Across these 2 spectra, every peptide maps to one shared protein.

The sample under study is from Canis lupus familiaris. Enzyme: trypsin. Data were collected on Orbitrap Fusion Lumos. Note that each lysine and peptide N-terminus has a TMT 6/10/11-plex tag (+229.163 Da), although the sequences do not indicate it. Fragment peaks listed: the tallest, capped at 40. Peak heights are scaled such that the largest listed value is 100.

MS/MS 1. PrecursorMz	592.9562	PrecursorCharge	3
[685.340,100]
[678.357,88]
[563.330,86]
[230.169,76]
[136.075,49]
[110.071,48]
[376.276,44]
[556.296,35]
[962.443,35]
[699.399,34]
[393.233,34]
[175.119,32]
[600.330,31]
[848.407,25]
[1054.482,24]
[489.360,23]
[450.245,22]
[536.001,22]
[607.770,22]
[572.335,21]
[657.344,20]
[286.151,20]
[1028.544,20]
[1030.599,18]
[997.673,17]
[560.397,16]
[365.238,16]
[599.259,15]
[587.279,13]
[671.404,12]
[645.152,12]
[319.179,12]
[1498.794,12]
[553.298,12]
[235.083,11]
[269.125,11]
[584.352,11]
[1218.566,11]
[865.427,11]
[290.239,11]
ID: YYEYNHDLFQR [high]
Fragment assignments:
mz,ion
175.119,y1
450.245,y3
563.330,y4
678.357,y5
393.233,b1
556.296,b2
685.340,b3
848.407,b4
962.443,b5
607.770,b7++
286.151,y2-NH3
599.259,b7-NH3++
365.238,a1
657.344,a3
587.279,prec-NH3+++
110.071,Imm-H
136.075,Imm-Y
230.169,cleaved tag

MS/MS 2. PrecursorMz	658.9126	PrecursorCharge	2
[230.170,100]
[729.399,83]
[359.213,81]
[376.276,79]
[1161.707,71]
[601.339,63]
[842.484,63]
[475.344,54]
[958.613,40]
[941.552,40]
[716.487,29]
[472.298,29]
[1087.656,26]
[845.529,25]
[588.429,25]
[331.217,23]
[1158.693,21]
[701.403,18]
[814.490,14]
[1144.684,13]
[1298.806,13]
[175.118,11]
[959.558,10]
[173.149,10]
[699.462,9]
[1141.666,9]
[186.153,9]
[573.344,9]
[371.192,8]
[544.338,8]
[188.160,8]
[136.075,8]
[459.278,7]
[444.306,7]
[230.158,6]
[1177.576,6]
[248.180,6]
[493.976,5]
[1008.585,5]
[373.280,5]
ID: ELEQIVK [high]
Fragment assignments:
mz,ion
376.276,y1
475.344,y2
588.429,y3
716.487,y4
845.529,y5
958.613,y6
359.213,b1
472.298,b2
601.339,b3
729.399,b4
842.484,b5
941.552,b6
699.462,y4-NH3
331.217,a1
444.306,a2
573.344,a3
701.403,a4
814.490,a5
371.192,internal-LEQ
230.170,cleaved tag

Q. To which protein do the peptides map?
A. Protein salvador homolog 1 (SAV1, A0A8C0MIA2).

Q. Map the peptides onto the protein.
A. YYEYNHDLFQR (159-169), ELEQIVK (347-353).

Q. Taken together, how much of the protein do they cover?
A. covered=18; length=384 residues; coverage=5%